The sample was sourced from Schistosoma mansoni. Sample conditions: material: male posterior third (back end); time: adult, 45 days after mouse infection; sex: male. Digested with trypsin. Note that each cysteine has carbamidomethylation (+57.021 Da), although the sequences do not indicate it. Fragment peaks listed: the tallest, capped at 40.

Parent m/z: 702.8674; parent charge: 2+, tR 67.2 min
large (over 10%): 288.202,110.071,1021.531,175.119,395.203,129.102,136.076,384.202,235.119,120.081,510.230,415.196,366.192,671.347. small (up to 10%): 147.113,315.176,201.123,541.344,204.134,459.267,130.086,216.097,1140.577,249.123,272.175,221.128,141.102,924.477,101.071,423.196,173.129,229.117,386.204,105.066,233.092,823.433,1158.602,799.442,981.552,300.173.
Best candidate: FVHPTTVIN(+0.98)GYR (firm, 99%)
Calculated mass: 1403.7197 Da; Backbone bonds with an ion: 6 of 11; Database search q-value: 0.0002
Interpreted peaks: y_1 175.119, y_3 395.203, y_4 510.230, y_7 823.433, y_8 924.477, y_9 1021.531, b_3 384.202, y_10-18 1140.577, b_3-18 366.192, int TV-28 173.129, int TV 201.123, int IN(+0.98) 229.117, int HP 235.119, H immonium 110.071, F immonium 120.081, Y immonium 136.076